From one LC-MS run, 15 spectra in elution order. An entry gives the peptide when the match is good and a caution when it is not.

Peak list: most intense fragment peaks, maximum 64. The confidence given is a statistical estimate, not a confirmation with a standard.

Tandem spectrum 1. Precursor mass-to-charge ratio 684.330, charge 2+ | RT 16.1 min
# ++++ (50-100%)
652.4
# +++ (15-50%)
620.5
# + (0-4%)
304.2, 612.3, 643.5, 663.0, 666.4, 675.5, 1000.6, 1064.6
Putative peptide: [TMT6plex]-LNSM[Oxidation]PM[Oxidation]EER (confidence 60%)
Matched peaks: 304.2 [y2]; 675.5 [precursor-18(2+)]; 1064.6 [b7]

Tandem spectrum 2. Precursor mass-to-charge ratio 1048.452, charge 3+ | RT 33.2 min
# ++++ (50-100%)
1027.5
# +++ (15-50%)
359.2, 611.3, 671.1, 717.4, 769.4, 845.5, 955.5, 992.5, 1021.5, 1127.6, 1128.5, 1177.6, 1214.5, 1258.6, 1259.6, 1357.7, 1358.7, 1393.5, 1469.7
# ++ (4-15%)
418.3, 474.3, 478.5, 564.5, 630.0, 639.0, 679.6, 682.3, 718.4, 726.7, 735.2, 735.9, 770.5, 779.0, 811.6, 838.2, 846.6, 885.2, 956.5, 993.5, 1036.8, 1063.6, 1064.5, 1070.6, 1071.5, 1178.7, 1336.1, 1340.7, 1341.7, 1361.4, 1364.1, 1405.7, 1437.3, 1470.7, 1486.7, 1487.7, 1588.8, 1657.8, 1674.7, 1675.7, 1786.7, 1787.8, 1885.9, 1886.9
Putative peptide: [TMT6plex]-TSPSDGAM[Oxidation]ANYESTEVMGDGESAHDSPR (confidence 99%)
Order not fixed by the main ion series: T1-S2, P3-D5, G6-A7, G20-E21, S26-R28
Matched peaks: 359.2 [y3]; 418.3 [b2]; 474.3 [y4]; 478.5 [y9(2+)]; 564.5 [y11(2+)]; 611.3 [y5]; 630.0 [y12(2+)]; 671.1 [b11(2+)]; 679.6 [y13(2+)]; 682.3 [y6]; 717.4 [b5]; 718.4 [b5 iso1]; 769.4 [y7]; 770.5 [y7 iso1]; 779.0 [b13(2+)]; 838.2 [y16(2+)]; 845.5 [b7]; 846.6 [b7 iso1]; 885.2 [b15-18(2+)]; 955.5 [y9]; 956.5 [y9 iso1]; 992.5 [b8]; 993.5 [b8 iso1]; 1063.6 [b9]; 1064.5 [b9 iso1]; 1070.6 [y10]; 1071.5 [y10 iso1]; 1127.6 [y11]; 1128.5 [y11 iso1]; 1177.6 [b10]; 1178.7 [b10 iso1]; 1214.5 [y23(2+)]; 1258.6 [y12]; 1259.6 [y12 iso1]; 1336.1 [b24(2+)]; 1340.7 [b11]; 1341.7 [b11 iso1]; 1357.7 [y13]; 1358.7 [y13 iso1]; 1393.5 [b25(2+)]; 1469.7 [b12]; 1470.7 [b12 iso1]; 1486.7 [y14]; 1487.7 [y14 iso1]; 1657.8 [b14]; 1674.7 [y16]; 1675.7 [y16 iso1]; 1885.9 [b16]; 1886.9 [b16 iso1]

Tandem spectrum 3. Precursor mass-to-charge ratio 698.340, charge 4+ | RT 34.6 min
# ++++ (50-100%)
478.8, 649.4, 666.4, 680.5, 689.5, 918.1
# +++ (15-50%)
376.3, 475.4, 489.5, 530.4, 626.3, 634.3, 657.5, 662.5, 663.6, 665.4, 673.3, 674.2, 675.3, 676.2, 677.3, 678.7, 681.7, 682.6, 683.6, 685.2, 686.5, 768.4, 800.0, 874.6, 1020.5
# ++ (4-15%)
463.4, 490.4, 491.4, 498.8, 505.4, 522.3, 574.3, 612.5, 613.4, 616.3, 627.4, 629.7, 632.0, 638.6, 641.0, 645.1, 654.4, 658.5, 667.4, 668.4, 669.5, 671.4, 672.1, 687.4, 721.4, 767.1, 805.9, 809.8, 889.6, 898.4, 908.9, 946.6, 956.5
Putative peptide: [TMT6plex]-TEEPLGSPHPSGTVESPGEGPQDTR (confidence 90%)
Organism: Homo sapiens
Order not fixed by the main ion series: T1-P4, L5-E15, P17-E19, P21-R25
Matched peaks: 478.8 [y9(2+)]; 616.3 [y5]; 673.3 [y6]; 674.2 [y6 iso1]; 686.5 [b4]; 687.4 [b4 iso1]; 874.6 [b15(2+)]; 918.1 [b16(2+)]; 956.5 [y9]

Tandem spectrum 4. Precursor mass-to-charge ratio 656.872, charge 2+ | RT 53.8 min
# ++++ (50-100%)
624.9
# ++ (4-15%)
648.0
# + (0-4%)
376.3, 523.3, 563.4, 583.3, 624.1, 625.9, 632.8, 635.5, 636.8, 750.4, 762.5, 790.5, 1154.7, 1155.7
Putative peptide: [TMT6plex]-GFENIM[Oxidation]K[TMT6plex] (confidence 90%)
Organism: Homo sapiens
Order not fixed by the main ion series: G1-E3, N4-I5
Matched peaks: 376.3 [y1]; 523.3 [y2]; 563.4 [b3]; 648.0 [precursor-18(2+)]; 790.5 [b5]

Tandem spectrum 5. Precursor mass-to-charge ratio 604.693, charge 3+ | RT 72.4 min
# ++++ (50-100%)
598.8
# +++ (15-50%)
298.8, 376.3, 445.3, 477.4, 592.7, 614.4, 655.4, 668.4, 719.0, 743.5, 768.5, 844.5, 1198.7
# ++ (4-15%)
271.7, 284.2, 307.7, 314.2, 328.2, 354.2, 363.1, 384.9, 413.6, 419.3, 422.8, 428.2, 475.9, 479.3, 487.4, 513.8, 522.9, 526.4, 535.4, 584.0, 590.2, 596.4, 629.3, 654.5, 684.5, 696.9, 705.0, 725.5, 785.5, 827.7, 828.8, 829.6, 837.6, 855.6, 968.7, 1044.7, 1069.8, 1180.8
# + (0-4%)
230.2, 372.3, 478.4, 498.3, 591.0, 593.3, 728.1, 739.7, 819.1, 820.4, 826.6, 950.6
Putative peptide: [TMT6plex]-SQPLISLTEHTK[TMT6plex] (confidence 99%)
Organism: Homo sapiens
Order not fixed by the main ion series: S1-Q2, P3-L4
Matched peaks: 307.7 [y3(2+)]; 372.3 [y4(2+)]; 376.3 [y1]; 419.3 [b6-18(2+)]; 422.8 [y5(2+)]; 428.2 [b2-17 or b6(2+)]; 445.3 [b2]; 475.9 [b7-18(2+)]; 477.4 [y2]; 478.4 [y2 iso1]; 479.3 [y6(2+)]; 513.8 [y7-18(2+)]; 522.9 [y7(2+)]; 526.4 [b8-18(2+)]; 535.4 [b8(2+)]; 596.4 [y3-18]; 598.8 [precursor-18(3+)]; 614.4 [y3]; 655.4 [b4]; 668.4 [b10(2+)]; 684.5 [y10(2+)]; 719.0 [b11(2+)]; 725.5 [y4-18]; 743.5 [y4]; 768.5 [b5]; 826.6 [y5-18]; 837.6 [b6-18]; 844.5 [y5]; 855.6 [b6]; 950.6 [b7-18]; 968.7 [b7]; 1044.7 [y7]; 1069.8 [b8]; 1180.8 [b9-18]; 1198.7 [b9]

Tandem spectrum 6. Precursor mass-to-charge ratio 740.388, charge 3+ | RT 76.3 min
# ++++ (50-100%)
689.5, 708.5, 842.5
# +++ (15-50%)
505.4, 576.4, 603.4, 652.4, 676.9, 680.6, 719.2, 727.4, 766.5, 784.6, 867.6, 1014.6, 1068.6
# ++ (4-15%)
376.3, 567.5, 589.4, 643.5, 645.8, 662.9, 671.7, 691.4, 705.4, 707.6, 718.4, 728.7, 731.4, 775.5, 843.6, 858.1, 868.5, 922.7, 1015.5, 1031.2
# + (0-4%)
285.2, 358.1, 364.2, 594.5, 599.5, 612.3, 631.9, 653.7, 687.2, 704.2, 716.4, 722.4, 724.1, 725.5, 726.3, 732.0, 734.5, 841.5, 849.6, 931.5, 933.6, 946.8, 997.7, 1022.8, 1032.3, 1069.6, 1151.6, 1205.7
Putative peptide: [TMT6plex]-QQLQDPEHFTNFEK[TMT6plex] (confidence 99%)
Organism: Homo sapiens
Order not fixed by the main ion series: Q2-L3, Q4-D5, P6-E7
Matched peaks: 376.3 [y1]; 505.4 [y2]; 567.5 [y7-18(2+)]; 576.4 [y7(2+)]; 599.5 [b3]; 603.4 [b8(2+)]; 631.9 [y8-18(2+)]; 652.4 [y3]; 676.9 [b9(2+)]; 689.5 [y9(2+)]; 718.4 [b10-18(2+)]; 727.4 [b4 or b10(2+)]; 766.5 [y4]; 784.6 [b11(2+)]; 842.5 [b5]; 843.6 [b5 iso1]; 858.1 [b12(2+)]; 867.6 [y5 or y12(2+)]; 922.7 [b13(2+) or y13-18(2+)]; 931.5 [y13(2+)]; 997.7 [y6-17]; 1014.6 [y6]; 1015.5 [y6 iso1]; 1068.6 [b7]; 1069.6 [b7 iso1]; 1151.6 [y7]; 1205.7 [b8]

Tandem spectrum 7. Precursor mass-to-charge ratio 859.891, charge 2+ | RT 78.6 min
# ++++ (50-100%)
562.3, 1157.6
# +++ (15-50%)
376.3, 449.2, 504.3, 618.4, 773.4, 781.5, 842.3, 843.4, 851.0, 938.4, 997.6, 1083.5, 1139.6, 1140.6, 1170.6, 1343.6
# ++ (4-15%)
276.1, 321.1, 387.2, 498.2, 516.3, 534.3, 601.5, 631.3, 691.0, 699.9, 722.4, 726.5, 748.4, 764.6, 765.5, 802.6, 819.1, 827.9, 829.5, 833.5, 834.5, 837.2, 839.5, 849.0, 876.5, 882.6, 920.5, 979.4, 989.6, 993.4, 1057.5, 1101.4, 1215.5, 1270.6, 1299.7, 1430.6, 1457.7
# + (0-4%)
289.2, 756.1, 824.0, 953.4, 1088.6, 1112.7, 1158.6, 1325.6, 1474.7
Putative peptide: [Acetyl]-MM[Oxidation]QIC[Carbamidomethyl]DTYNQK[TMT6plex] (confidence 80%); [Acetyl]-M[Oxidation]MQIC[Carbamidomethyl]DTYNQK[TMT6plex] (confidence 20%)
Positional isomers that this scan does not fully resolve.
Organism: Homo sapiens
Matched peaks (first sequence): 321.1 [b2]; 376.3 [y1]; 449.2 [b3]; 504.3 [y2]; 534.3 [a4]; 562.3 [b4]; 601.5 [y3-17]; 618.4 [y3]; 691.0 [y9-18(2+)]; 699.9 [y9(2+)]; 722.4 [b5]; 773.4 [y10(2+)]; 781.5 [y4]; 851.0 [precursor-18(2+)]; 882.6 [y5]; 920.5 [b7-18]; 938.4 [b7]; 979.4 [y6-18]; 997.6 [y6]; 1083.5 [b8-18]; 1101.4 [b8]; 1139.6 [y7-18]; 1157.6 [y7]; 1158.6 [y7 iso1]; 1215.5 [b9]; 1270.6 [y8]; 1325.6 [b10-18]; 1343.6 [b10]

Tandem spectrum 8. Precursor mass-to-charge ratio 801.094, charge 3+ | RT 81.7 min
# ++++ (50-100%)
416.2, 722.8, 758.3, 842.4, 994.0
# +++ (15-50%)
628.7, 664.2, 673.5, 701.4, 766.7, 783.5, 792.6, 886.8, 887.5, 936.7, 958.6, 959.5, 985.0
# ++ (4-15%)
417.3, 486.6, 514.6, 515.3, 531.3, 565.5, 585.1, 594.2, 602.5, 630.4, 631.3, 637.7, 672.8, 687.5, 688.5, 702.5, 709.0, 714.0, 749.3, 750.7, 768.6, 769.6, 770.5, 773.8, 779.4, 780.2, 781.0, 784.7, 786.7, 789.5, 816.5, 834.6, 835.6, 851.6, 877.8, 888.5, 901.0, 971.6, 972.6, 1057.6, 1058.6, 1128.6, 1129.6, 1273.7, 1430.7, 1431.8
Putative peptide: [TMT6plex]-VVGTTFHGTGSAVASVAVDPSGR (confidence 99%)
Organism: Homo sapiens
Order not fixed by the main ion series: V1-T5, G8-T9, S15-V16, P20-R23
Matched peaks: 416.2 [y4]; 417.3 [y4 iso1]; 486.6 [b7(2+)]; 531.3 [y5]; 565.5 [b9(2+)]; 594.2 [b10(2+)]; 630.4 [y6]; 631.3 [y6 iso1]; 637.7 [b11(2+)]; 672.8 [b12(2+)]; 687.5 [b5]; 701.4 [y7]; 702.5 [y7 iso1]; 722.8 [b13(2+)]; 758.3 [b14(2+)]; 792.6 [b15-18(2+)]; 816.5 [b6-18]; 834.6 [b6]; 835.6 [b6 iso1]; 886.8 [b17(2+)]; 887.5 [y9]; 888.5 [y9 iso1]; 958.6 [y10]; 959.5 [y10 iso1]; 971.6 [b7]; 994.0 [b19(2+)]; 1057.6 [y11]; 1058.6 [y11 iso1]; 1128.6 [y12]; 1273.7 [b11]; 1430.7 [y16]

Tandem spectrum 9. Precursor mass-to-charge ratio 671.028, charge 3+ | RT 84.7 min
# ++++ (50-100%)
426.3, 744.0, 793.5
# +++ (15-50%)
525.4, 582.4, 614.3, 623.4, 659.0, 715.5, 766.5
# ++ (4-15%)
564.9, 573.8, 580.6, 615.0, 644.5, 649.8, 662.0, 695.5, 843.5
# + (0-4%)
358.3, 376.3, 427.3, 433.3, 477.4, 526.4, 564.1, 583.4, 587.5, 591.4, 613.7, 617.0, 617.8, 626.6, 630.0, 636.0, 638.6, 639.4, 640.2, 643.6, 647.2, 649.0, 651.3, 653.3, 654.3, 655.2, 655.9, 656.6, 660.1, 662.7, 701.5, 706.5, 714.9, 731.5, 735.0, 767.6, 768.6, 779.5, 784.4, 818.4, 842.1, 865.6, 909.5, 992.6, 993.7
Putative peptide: [TMT6plex]-QPSDSVSDTVALGVPGPR (confidence 99%)
Organism: Homo sapiens
Order not fixed by the main ion series: P2-V6, S7-T9, P15-R18
Matched peaks: 358.3 [b1]; 426.3 [y4]; 433.3 [y9(2+)]; 525.4 [y5]; 526.4 [y5 iso1]; 564.9 [b9-18(2+)]; 573.8 [b9(2+)]; 582.4 [y6]; 583.4 [y6 iso1]; 614.3 [b10-18(2+)]; 623.4 [b10(2+)]; 649.8 [b11-18(2+)]; 659.0 [b11(2+)]; 695.5 [y7]; 706.5 [b12-18(2+)]; 715.5 [b12(2+)]; 744.0 [b13(2+)]; 766.5 [y8]; 767.6 [y8 iso1]; 793.5 [b14(2+)]; 843.5 [b6]; 865.6 [y9]

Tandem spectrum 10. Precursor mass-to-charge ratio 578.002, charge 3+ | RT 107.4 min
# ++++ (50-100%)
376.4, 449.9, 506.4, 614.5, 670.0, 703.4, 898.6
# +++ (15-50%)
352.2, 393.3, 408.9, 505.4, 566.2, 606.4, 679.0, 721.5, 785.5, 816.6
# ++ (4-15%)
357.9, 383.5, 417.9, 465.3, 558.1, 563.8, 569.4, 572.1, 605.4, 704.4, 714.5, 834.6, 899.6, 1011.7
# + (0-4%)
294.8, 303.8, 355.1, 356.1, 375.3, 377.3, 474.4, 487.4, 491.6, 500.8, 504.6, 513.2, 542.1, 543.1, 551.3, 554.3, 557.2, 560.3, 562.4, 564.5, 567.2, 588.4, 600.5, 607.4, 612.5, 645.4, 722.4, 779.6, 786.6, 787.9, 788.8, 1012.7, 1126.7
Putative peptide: [TMT6plex]-NLQEALIDTEK[TMT6plex] (confidence 99%)
Organism: Homo sapiens
Order not fixed by the main ion series: N1-E4
Matched peaks: 376.4 [y1]; 377.3 [y1 iso1]; 393.3 [b5(2+)]; 408.9 [y5-18(2+)]; 417.9 [y5(2+)]; 449.9 [b6(2+)]; 474.4 [y6(2+)]; 505.4 [y2]; 506.4 [b7(2+)]; 563.8 [b8(2+)]; 588.4 [y3-18]; 605.4 [b9-18(2+)]; 606.4 [y3]; 607.4 [y3 iso1]; 614.5 [b9(2+)]; 670.0 [b10-18(2+)]; 679.0 [b10(2+)]; 703.4 [y4-18]; 714.5 [b4]; 721.5 [y4]; 722.4 [y4 iso1]; 785.5 [b5]; 786.6 [b5 iso1]; 816.6 [y5-18]; 834.6 [y5]; 898.6 [b6]; 899.6 [b6 iso1]; 1011.7 [b7]; 1012.7 [b7 iso1]; 1126.7 [b8]

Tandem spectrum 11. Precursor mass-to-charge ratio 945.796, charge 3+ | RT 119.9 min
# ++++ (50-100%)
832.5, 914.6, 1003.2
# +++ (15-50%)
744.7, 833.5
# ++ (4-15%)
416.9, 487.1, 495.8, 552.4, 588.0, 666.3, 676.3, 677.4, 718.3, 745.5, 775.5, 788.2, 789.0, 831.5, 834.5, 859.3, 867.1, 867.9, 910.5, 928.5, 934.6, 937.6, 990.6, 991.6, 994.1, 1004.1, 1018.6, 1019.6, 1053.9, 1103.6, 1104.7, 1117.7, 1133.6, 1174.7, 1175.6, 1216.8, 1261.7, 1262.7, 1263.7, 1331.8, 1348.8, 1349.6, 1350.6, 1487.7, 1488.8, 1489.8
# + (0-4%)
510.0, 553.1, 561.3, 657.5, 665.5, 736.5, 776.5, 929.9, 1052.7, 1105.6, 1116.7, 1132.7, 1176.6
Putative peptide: [TMT6plex]-SPSEC[Carbamidomethyl]SLIASSPEENWPAC[Carbamidomethyl]QK[TMT6plex] (confidence 90%)
Organism: Homo sapiens
Order not fixed by the main ion series: S1-L7, P12-E14, P17-K21
Matched peaks: 416.9 [y5(2+)]; 588.0 [b9(2+)]; 744.7 [y10(2+)]; 788.2 [y11(2+) or b13(2+)]; 831.5 [y12(2+)]; 832.5 [y5]; 867.1 [y13(2+)]; 914.6 [y14-18(2+)]; 990.6 [b7]; 1018.6 [y6]; 1103.6 [b8 or y17(2+)]; 1132.7 [y7]; 1174.7 [b9]; 1348.8 [b11]; 1487.7 [y10]

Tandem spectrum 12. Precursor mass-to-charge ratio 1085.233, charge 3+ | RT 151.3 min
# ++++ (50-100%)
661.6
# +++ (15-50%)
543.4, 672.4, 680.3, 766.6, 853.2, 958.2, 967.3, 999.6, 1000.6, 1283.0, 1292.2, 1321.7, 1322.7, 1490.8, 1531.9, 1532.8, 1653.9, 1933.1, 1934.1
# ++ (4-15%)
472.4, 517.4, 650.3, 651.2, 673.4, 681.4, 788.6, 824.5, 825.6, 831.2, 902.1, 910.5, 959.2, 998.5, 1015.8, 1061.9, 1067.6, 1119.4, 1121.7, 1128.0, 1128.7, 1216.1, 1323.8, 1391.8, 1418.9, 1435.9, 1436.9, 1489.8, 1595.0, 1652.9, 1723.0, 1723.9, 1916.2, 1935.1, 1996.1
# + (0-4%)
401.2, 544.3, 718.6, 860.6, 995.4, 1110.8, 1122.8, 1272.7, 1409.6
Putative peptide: [TMT6plex]-LEAPPSPSLGSGLGTEPLPPQPTEPSSPER (confidence 90%)
Organism: Homo sapiens
Order not fixed by the main ion series: L1-E2, P4-S6, P7-L9, G10-S11, G12-L13, G14-T15, P17-L18, P20-Q21, P22-E24, P25-R30
Matched peaks: 472.4 [b2]; 543.4 [b3]; 544.3 [b3 iso1]; 661.6 [y12(2+)]; 672.4 [y6]; 673.4 [y6 iso1]; 766.6 [y14(2+)]; 788.6 [b15-18(2+)]; 824.5 [b6]; 825.6 [b6 iso1]; 831.2 [y15(2+)]; 853.2 [b16-18(2+)]; 958.2 [b18-18(2+) or y18-17(2+)]; 967.3 [b18(2+)]; 995.4 [y19(2+)]; 999.6 [y9]; 1000.6 [y9 iso1]; 1015.8 [b19(2+)]; 1119.4 [b21-18(2+)]; 1121.7 [b9]; 1122.8 [b9 iso1]; 1128.0 [b21(2+)]; 1283.0 [b24-18(2+)]; 1321.7 [y12]; 1391.8 [y28(2+)]; 1435.9 [b13]; 1436.9 [b13 iso1]; 1531.9 [y14]; 1532.8 [y14 iso1]; 1723.0 [b16]; 1723.9 [b16 iso1]; 1933.1 [b18]; 1934.1 [b18 iso1]

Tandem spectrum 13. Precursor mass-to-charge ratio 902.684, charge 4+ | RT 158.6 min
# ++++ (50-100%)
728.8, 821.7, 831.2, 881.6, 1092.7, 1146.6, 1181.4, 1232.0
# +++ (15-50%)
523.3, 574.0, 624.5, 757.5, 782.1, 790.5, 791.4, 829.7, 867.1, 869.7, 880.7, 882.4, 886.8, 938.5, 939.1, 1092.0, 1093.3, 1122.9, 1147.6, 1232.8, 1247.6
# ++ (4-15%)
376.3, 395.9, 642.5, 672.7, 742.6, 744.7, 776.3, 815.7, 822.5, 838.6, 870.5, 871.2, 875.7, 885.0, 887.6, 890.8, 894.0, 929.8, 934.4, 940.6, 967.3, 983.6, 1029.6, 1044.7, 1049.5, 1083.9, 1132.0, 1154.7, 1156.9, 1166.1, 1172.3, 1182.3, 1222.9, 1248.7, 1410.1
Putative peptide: [TMT6plex]-SNGQGSALDHFLGFSQPDSSVTPC[Carbamidomethyl]VPAVSM[Oxidation]NR (confidence 90%)
Organism: Homo sapiens
Order not fixed by the main ion series: S1-F11, S15-Q16, P17-D18, S19-V21, C24-V25, P26-V28, S29-R32
Matched peaks: 395.9 [y7(2+)]; 523.3 [y4]; 574.0 [y10(2+)]; 624.5 [y11(2+)]; 672.7 [b11(2+)]; 728.8 [b12(2+)]; 742.6 [b6-18]; 757.5 [b13(2+)]; 790.5 [y7]; 791.4 [y7 iso1]; 831.2 [b14(2+)]; 867.1 [y16(2+)]; 929.8 [b16-18(2+)]; 938.5 [b16(2+)]; 1044.7 [b18(2+)]; 1049.5 [y9]; 1146.6 [y10]; 1147.6 [y10 iso1]; 1172.3 [b21-18(2+)]; 1181.4 [b21(2+)]; 1232.0 [b22(2+)]; 1247.6 [y11]; 1248.7 [y11 iso1]; 1410.1 [b25(2+)]

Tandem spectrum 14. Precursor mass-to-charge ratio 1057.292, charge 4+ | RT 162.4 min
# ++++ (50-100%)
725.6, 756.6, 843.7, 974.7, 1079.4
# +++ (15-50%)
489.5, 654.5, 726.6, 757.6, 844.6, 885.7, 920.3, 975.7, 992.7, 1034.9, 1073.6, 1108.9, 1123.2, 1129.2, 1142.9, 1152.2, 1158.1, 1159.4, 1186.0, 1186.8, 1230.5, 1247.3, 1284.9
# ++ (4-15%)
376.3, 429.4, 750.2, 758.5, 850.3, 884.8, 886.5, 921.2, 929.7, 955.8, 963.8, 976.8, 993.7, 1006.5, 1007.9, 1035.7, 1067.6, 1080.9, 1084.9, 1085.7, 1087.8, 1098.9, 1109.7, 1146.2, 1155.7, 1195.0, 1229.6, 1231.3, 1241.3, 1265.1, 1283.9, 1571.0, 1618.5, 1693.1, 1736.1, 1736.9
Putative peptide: [TMT6plex]-AQPGAAPGIYQQSAEASSSQGTAANSQSYTIMSPAVLK[TMT6plex] (confidence 99%)
Organism: Homo sapiens
Order not fixed by the main ion series: A1-Q2, P3-A5, P7-I9, Q12-S13, A14-E15, N25-T30, P34-V36
Matched peaks: 376.3 [y1]; 429.4 [b2]; 489.5 [y2]; 654.5 [b5]; 725.6 [b6]; 726.6 [b6 iso1]; 750.2 [b13(2+)]; 756.6 [y5]; 757.6 [y5 iso1]; 843.7 [y6]; 844.6 [y6 iso1]; 884.8 [y14(2+)]; 885.7 [b16(2+)]; 920.3 [y15(2+)]; 955.8 [y16(2+)]; 974.7 [y7]; 975.7 [y7 iso1]; 992.7 [b9]; 993.7 [b9 iso1]; 1006.5 [y17(2+)]; 1034.9 [y18(2+)]; 1087.8 [y8]; 1098.9 [y19(2+)]; 1108.9 [b21(2+)]; 1155.7 [b10]; 1159.4 [b22(2+)]; 1186.0 [y21(2+)]; 1195.0 [b23(2+)]; 1229.6 [y22(2+)]; 1230.5 [b24(2+)]; 1265.1 [y23(2+)]; 1283.9 [b11]; 1736.1 [b33(2+)]

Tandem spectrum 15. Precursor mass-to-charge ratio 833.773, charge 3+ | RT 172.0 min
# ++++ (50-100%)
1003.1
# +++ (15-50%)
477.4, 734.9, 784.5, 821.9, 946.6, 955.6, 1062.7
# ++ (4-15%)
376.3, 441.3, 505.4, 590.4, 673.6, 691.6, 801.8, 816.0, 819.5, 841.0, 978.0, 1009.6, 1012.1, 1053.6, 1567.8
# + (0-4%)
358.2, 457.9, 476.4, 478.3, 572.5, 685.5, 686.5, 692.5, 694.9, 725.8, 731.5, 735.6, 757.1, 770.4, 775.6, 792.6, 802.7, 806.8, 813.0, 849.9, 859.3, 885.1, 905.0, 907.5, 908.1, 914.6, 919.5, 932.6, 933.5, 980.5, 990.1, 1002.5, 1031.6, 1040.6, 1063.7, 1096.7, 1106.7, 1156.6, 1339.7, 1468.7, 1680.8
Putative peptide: [TMT6plex]-QFPEDYSDQEVLQTLTK[TMT6plex] (confidence 99%)
Organism: Homo sapiens
Order not fixed by the main ion series: Q1-F2, P3-E4, D5-Y6, S7-Q9
Matched peaks: 376.3 [y1]; 477.4 [y2]; 478.3 [y2 iso1]; 505.4 [b2]; 590.4 [y3]; 673.6 [y4-18]; 691.6 [y4]; 692.5 [y4 iso1]; 731.5 [b4]; 734.9 [b10(2+)]; 784.5 [b11(2+)]; 819.5 [y5]; 841.0 [b12(2+)]; 885.1 [y13(2+)]; 905.0 [b13(2+)]; 914.6 [y6-18]; 932.6 [y6]; 933.5 [y6 iso1]; 946.6 [b14-18(2+)]; 955.6 [b14(2+)]; 1003.1 [b15-18(2+)]; 1009.6 [b6]; 1012.1 [b15(2+)]; 1053.6 [b16-18(2+)]; 1062.7 [b16(2+)]; 1339.7 [b9]; 1468.7 [b10]; 1567.8 [b11]; 1680.8 [b12]

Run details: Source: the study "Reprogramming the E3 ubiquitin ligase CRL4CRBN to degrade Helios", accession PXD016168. The origin of the sample is Homo sapiens. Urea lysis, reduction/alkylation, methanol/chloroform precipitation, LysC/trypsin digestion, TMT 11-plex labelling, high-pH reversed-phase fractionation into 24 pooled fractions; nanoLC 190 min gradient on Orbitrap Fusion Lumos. Experimental condition: run type: fraction series; strain: Jurkat; material: cells; health: T-cell acute lymphoblastic leukemia cell line; time: 4 hours; tmt channels: vehicle (DMSO) x3, ALV1 1 µM, ALV2 1 µM; fraction: 11. Proteins were subjected to digestion with trypsin. For these measurements the instrument was Orbitrap Fusion Lumos and fragmentation was done by CID. Fragment tolerance: 0.5 m/z.